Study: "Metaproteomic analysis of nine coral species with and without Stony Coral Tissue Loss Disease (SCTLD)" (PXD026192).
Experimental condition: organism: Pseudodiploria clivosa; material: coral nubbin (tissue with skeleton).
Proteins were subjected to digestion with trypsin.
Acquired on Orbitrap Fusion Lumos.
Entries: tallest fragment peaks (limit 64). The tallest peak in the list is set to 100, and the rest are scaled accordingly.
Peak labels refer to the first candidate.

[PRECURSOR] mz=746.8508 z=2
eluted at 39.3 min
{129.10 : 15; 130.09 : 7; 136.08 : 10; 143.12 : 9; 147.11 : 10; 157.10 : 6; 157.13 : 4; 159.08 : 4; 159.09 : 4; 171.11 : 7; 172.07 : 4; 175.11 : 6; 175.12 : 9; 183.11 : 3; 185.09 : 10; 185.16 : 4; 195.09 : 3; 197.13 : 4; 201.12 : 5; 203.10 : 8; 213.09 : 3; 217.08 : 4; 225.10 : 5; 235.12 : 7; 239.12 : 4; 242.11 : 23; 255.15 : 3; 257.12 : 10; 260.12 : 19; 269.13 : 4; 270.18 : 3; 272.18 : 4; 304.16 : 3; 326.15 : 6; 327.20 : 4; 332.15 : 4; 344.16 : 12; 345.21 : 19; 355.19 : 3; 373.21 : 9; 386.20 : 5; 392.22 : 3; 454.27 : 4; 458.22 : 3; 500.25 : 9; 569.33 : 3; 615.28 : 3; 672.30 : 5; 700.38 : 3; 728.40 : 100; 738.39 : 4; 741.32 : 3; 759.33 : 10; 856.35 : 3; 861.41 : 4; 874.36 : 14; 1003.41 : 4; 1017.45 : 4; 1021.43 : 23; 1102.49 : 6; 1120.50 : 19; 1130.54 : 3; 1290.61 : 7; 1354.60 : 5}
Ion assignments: 257.12 = y2, 344.16 = y3, 500.25 = y5, 615.28 = y6, 672.30 = y7, 759.33 = y8, 874.36 = y9, 1021.43 = y10, 1120.50 = y11, 1290.61 = y13, 203.10 = b2, 260.12 = b3, 373.21 = b4, 239.12 = y2-H2O, 326.15 = y3-H2O, 741.32 = y8-H2O, 856.35 = y9-H2O, 1003.41 = y10-H2O, 1102.49 = y11-H2O, 185.09 = b2-H2O, 242.11 = b3-H2O, 355.19 = b4-H2O, 454.27 = b5-H2O, 175.11 = a2, 345.21 = a4, 129.10 = internal GV-CO, 143.12 = internal GI-CO, 157.10 = internal GV, 159.08 = internal TG, 171.11 = internal GI, 225.10 = internal SH, 270.18 = internal GIV
Top candidate: TTGIVFDSGDGVSHT (confident)
Formula: C63H97N17O25 | Intensity explained: 55% | Bonds covered: 11 of 14 | Peptide ends: one end was not made by the enzyme | Residues the ladder does not order: G11-V12, H14-T15